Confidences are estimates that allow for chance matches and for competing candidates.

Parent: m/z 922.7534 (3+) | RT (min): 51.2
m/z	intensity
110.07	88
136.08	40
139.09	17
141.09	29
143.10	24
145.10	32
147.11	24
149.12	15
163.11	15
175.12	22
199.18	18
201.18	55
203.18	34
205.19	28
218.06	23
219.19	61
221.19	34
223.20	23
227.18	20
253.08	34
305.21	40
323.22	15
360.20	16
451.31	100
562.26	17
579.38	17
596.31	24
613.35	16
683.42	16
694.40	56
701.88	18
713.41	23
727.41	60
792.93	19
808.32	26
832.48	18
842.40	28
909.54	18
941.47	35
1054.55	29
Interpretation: [+304.2054]-GMYDAVIHVGDFAYN[+0.9840]MDSDNAR, low; else [+304.2054]-GMYDAVIHVGDFAYNMDSDNAR as its M+1 isotope, very low
A deamidated peptide is hard to tell from a heavier isotope of the unmodified one.
Peak identities for the first candidate: y1 at 175.12, y3 at 360.20, y5 at 562.26, y7 at 808.32, b5 at 842.40, b6 at 941.47, b7 at 1054.55, b8 2+ at 596.31, imm. H at 110.07, imm. Y at 136.08

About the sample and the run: Derived from Penaeus vannamei. Sample details: material: hepatopancreas; treatment: white spot syndrome virus infection; time: 12 h post infection. Proteolysis was carried out with trypsin. Acquisition instrument: Q Exactive HF.